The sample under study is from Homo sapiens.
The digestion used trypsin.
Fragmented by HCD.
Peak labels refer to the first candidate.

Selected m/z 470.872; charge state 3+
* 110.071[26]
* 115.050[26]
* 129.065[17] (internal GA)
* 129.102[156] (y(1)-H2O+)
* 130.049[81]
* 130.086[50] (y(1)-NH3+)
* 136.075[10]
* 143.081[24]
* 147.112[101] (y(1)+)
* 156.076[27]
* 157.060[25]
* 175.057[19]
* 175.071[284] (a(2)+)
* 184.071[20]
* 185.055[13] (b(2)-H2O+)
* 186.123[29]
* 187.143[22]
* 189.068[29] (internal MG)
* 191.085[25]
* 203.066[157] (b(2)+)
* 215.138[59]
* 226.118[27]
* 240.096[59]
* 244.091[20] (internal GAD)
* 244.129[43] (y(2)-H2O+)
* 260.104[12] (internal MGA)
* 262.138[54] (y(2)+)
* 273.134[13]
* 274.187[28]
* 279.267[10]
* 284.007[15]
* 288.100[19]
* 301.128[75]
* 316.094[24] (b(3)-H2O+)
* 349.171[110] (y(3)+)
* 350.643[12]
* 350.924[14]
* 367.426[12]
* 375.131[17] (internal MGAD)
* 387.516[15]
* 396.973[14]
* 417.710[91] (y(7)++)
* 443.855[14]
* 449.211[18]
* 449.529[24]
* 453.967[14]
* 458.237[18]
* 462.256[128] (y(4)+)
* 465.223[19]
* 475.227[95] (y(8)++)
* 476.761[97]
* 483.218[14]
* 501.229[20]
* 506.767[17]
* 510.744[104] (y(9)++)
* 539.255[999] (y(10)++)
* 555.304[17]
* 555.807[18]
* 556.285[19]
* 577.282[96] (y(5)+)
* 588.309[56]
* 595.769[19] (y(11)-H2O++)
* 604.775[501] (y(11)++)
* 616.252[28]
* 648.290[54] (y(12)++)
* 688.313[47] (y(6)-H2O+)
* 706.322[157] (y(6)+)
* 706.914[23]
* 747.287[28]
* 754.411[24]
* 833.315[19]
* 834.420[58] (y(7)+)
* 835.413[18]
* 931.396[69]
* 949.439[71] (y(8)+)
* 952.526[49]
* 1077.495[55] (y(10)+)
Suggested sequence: DSMGADKEDLSDK (prob. 0.99)
Theoretical neutral mass: 1409.5980 Da
Bond coverage: 12 of 12
From protein: Olfactory receptor 2S2 (OR2S2, Q9NQN1)
Residues: 267-279
Organism: Homo sapiens
Order not fixed by the main ion series: none